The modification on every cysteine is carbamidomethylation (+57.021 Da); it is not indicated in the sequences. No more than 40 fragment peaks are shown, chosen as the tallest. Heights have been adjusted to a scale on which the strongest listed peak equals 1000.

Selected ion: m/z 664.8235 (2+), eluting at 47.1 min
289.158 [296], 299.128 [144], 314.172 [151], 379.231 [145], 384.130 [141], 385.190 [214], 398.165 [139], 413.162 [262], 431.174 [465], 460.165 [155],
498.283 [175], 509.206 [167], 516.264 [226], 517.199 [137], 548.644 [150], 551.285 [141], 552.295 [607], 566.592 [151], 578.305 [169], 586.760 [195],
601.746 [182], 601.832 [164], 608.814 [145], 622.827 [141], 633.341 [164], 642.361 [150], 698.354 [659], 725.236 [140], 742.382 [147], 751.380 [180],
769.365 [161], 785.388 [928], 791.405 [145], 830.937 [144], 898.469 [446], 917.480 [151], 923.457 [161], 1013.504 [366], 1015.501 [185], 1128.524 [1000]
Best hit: SIDDLSFYVNR
ID confidence: 0.99
Lower-ranked matches: none
Mods: none; Formula: C59H89N15O20; Share of listed intensity explained: 47%; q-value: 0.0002; Neutral mass: 1327.632 Da; Cleavage: one end was not made by the enzyme; Residues whose order the peaks leave open: S1-I2, Y8-V9, N10-R11
Fragment annotation: 1128.524 [y(9)+], 785.388 [y(6)+], 698.354 [y(5)+], 431.174 [b(4)+], 898.469 [y(7)+], 1013.504 [y(8)+], 289.158 [y(2)+], 413.162 [b(4)-H2O+], 551.285 [y(4)+], 398.165 [internal SFY]

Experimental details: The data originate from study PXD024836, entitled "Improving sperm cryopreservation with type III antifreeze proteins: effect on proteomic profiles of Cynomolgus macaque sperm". Conditions of this sample: organism: Macaca fascicularis; material: sperm. Digestion enzyme: trypsin. MS/MS acquired on timsTOF Pro.